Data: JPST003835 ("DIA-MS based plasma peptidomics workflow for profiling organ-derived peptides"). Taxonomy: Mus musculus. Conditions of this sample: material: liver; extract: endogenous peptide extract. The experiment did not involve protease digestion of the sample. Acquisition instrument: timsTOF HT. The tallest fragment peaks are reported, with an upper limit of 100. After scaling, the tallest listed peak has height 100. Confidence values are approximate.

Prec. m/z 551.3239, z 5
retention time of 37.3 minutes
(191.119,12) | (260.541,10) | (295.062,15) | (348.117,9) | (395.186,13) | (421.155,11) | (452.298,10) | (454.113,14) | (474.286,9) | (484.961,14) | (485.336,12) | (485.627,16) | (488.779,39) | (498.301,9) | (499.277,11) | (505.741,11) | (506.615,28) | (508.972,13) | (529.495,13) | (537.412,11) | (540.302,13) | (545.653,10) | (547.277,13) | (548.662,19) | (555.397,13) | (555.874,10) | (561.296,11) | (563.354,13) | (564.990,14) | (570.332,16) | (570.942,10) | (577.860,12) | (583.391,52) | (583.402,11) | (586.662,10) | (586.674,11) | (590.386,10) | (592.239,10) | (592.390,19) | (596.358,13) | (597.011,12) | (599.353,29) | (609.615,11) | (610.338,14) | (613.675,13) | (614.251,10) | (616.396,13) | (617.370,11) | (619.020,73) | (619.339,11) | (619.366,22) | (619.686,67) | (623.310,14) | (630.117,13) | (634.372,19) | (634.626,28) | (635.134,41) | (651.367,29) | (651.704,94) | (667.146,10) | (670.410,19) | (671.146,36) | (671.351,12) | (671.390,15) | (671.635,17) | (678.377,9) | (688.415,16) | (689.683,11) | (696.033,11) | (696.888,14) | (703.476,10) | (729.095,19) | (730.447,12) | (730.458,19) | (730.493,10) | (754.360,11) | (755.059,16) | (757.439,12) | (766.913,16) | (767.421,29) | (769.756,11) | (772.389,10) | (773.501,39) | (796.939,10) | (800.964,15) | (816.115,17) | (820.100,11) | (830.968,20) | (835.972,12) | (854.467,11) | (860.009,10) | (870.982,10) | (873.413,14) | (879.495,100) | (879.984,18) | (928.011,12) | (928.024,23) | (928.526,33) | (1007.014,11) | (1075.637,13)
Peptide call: AFVRLTLPPPKVVDRWNEKRALF
Assignment confidence: 90%
Molecular formula: C130H206N36O30 | Calculated mass: 2751.5701 Da | Error: +4.7 ppm | Cleavages seen: 8 of 22 | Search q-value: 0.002 | Source protein: Large ribosomal subunit protein mL51 (Mrpl51, Q9CPY1) | Location: 32-54 | Species: Mus musculus | Observed mass: 2751.583 Da
Fragment ions: 879.495 y14²⁺ | 619.020 y15³⁺ | 928.526 y15²⁺+i | 651.367 y16³⁺ | 928.024 y15²⁺ | 830.968 y13²⁺ | 670.410 b6-H2O | 688.415 b6 | 570.332 b5-NH3 | 766.913 y12²⁺ | 671.390 b6-NH3 | 610.338 y9²⁺ | 1075.637 b10-NH3 | 191.119 a2 | 617.370 y5-NH3 | 870.982 y14-NH3²⁺ | 586.662 y14³⁺ | 474.286 b4 | 498.301 b9²⁺